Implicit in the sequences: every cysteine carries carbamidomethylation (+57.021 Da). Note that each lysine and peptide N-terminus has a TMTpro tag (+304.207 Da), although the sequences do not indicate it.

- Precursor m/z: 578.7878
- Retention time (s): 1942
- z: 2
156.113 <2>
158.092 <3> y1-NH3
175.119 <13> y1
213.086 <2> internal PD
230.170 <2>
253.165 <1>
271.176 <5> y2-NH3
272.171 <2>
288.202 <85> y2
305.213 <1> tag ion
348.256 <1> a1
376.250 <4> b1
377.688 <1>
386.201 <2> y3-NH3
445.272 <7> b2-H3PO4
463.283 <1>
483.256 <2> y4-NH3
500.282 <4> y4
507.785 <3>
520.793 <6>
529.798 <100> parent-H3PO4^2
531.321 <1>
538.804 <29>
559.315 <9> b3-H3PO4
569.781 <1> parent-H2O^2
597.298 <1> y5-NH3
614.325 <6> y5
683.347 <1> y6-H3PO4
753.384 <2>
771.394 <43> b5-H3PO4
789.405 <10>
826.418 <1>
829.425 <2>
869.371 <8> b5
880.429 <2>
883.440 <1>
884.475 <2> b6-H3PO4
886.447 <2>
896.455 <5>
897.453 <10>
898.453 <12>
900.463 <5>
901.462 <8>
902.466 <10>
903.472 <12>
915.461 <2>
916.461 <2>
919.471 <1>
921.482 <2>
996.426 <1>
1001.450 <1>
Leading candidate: AS[+79.9663]NPDLR, probability 99%
Precursor error: +0.0 ppm; Intensity explained: 68%

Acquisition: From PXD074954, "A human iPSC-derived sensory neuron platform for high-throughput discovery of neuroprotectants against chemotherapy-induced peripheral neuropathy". The biological material was derived from Homo sapiens. Experimental condition: run type: fraction series; extract: Fe-NTA phosphopeptide enrichment; fraction: 8. Cleaved with trypsin. MS instrument: Orbitrap Ascend | fragmentation: HCD.